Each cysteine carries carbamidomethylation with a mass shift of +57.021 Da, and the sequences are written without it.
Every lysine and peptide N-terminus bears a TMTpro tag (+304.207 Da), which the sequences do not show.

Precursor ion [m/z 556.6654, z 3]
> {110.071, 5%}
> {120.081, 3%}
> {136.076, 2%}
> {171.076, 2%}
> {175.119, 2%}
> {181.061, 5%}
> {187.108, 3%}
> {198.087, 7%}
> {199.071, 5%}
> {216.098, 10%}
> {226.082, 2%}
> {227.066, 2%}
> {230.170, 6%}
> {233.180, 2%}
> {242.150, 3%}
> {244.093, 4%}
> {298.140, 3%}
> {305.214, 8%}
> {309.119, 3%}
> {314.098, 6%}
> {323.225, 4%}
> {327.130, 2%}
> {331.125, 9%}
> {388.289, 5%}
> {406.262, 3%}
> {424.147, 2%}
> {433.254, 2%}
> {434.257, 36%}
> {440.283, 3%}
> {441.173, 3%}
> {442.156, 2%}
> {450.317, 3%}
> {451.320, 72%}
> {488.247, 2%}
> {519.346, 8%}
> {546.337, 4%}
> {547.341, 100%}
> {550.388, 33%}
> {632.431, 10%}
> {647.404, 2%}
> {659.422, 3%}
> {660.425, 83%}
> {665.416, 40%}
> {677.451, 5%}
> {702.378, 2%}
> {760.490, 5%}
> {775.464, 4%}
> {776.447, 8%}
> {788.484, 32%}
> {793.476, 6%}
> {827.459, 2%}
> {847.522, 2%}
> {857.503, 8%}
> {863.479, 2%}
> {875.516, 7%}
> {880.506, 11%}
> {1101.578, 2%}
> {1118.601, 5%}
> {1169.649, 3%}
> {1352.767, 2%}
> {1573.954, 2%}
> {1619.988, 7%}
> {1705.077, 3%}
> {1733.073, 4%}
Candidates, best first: {"ELLQSQDVK": 0.99}
Chemical formula: C61[13C]14H128N14[15N]4O23 | Theoretical neutral mass: 1666.9751 Da | Matched intensity: 82% | Source protein: Cap binding complex dependent translation initiation factor (Ctif, D3ZD47) | Taxon: Rattus norvegicus | Residues the ladder does not order: none
Peaks accounted for:
> {110.071, 5%} unknown
> {120.081, 3%} unknown
> {136.076, 2%} unknown
> {171.076, 2%} unknown
> {175.119, 2%} unknown
> {181.061, 5%} unknown
> {187.108, 3%} unknown
> {198.087, 7%} internal QS-H2O
> {199.071, 5%} unknown
> {216.098, 10%} internal QS
> {226.082, 2%} unknown
> {227.066, 2%} unknown
> {230.170, 6%} unknown
> {233.180, 2%} unknown
> {242.150, 3%} internal LQ
> {244.093, 4%} internal QD
> {298.140, 3%} unknown
> {305.214, 8%} cleaved tag
> {309.119, 3%} unknown
> {314.098, 6%} unknown
> {323.225, 4%} unknown
> {327.130, 2%} unknown
> {331.125, 9%} internal SQD
> {388.289, 5%} unknown
> {406.262, 3%} a1
> {424.147, 2%} unknown
> {433.254, 2%} unknown
> {434.257, 36%} b1
> {440.283, 3%} unknown
> {441.173, 3%} unknown
> {442.156, 2%} unknown
> {450.317, 3%} unknown
> {451.320, 72%} y1
> {488.247, 2%} unknown
> {519.346, 8%} a2
> {546.337, 4%} unknown
> {547.341, 100%} b2
> {550.388, 33%} y2
> {632.431, 10%} a3
> {647.404, 2%} y3-H2O
> {659.422, 3%} unknown
> {660.425, 83%} b3
> {665.416, 40%} y3
> {677.451, 5%} unknown
> {702.378, 2%} unknown
> {760.490, 5%} a4
> {775.464, 4%} y4-H2O
> {776.447, 8%} y4-NH3
> {788.484, 32%} b4
> {793.476, 6%} y4
> {827.459, 2%} unknown
> {847.522, 2%} a5
> {857.503, 8%} b5-H2O
> {863.479, 2%} y5-NH3
> {875.516, 7%} b5
> {880.506, 11%} y5
> {1101.578, 2%} b7-NH3
> {1118.601, 5%} b7
> {1169.649, 3%} unknown
> {1352.767, 2%} unknown
> {1573.954, 2%} unknown
> {1619.988, 7%} unknown
> {1705.077, 3%} unknown
> {1733.073, 4%} unknown

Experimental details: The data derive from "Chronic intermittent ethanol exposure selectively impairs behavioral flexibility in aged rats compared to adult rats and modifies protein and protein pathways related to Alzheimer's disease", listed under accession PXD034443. Sample organism: Rattus norvegicus. Sample conditions: material: hippocampus; time: young adult (8 weeks old at start); tmt mix: ethanol gavage and water gavage rats; fraction: 1. Cleaved with trypsin. Instrument of acquisition: Q Exactive HF.